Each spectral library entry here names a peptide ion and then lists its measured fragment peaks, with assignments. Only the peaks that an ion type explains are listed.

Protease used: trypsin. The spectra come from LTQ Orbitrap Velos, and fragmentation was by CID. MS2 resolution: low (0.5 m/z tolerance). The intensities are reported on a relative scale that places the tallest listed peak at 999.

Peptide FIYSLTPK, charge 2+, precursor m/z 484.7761
233.1	225	a(2)
261.1	148	b(2)
345.3	36	y(3)
354.7	22	y(6)++
424.3	24	b(3)
458.4	22	y(4)
475.9	112	p-H2O++
545.4	54	y(5)
624.4	13	b(5)
708.4	999	y(6)
709.5	120	y(6) 13C
725.5	13	b(6)
822.6	21	b(7)
Match confidence: very strong, 99%

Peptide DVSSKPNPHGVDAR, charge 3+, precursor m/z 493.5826
187.1	86	a(2)
215.0	36	b(2)
246.1	285	y(2)
376.3	38	y(7)++
413.5	23	b(8)++
422.4	232	y(12)+++
455.4	154	y(13)+++
481.7	166	y(9)++ or b(9)++
510.3	48	b(10)++
517.3	104	y(5) or b(5)
546.0	31	y(10)++
560.0	54	b(11)++
589.5	89	y(11)++
608.6	93	b(12)-H2O++
617.5	999	b(12)++
633.1	790	y(12)++
728.4	26	b(7)
1019.5	30	b(10)
Match confidence: very strong, 99%